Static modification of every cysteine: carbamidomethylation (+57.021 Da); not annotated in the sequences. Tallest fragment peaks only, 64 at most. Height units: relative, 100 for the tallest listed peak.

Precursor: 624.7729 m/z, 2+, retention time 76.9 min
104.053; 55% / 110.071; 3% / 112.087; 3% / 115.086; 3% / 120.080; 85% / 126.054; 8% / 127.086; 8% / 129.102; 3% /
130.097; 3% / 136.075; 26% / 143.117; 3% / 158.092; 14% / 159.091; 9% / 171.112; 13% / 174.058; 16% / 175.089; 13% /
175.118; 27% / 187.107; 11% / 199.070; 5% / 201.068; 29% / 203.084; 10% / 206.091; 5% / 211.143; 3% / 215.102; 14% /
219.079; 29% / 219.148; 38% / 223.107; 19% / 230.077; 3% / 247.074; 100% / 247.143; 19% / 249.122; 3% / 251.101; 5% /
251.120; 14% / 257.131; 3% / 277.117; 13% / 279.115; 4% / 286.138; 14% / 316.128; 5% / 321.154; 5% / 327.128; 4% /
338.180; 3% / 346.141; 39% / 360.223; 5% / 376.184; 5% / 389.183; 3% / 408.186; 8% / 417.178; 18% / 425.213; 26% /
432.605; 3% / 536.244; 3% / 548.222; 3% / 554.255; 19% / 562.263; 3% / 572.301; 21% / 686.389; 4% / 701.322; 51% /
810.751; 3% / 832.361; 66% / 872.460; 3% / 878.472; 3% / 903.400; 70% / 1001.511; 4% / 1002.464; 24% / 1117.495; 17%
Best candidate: MDVAMFESYR (confidence 0.99)
Mods: none | Mass error: -0.2 ppm | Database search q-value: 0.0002 | Neutral mass: 1247.531 Da | Order not shown by the fragments: none
Identified fragments: y1+ at 175.12 | y2+ at 338.18 | y3+ at 425.21 | y4+ at 554.26 | y5+ at 701.32 | y6+ at 832.36 | y7+ at 903.40 | y8+ at 1002.46 | y9+ at 1117.50 | b2+ at 247.07 | b3+ at 346.14 | b4+ at 417.18 | b5+ at 548.22 | y1-NH3+ at 158.09 | y2-NH3+ at 321.15 | y3-NH3+ at 408.19 | y4-H2O+ at 536.24 | a2+ at 219.08 | a4+ at 389.18 | int VA-CO at 143.12 | int VA at 171.11 | int AM-CO at 175.09 | int DV-CO at 187.11 | int AM at 203.08 | int DV at 215.10 | int SY-CO at 223.11 | int FE-CO at 249.12 | int SY at 251.10 | int MF-CO at 251.12 | int FE at 277.12 | int MF at 279.12 | int DVA at 286.14 | imm M at 104.05 | imm R-NH3 at 112.09 | imm F at 120.08 | imm Y at 136.08

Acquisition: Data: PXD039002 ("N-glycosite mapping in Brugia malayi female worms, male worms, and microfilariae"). The sample was prepared from Brugia malayi. Sample details: material: whole worms; time: adult female; treatment: PNGase F deglycosylation in 18O water; extract: total tryptic peptides (no enrichment). Digestion: trypsin. MS/MS on Q Exactive, fragmentation by HCD.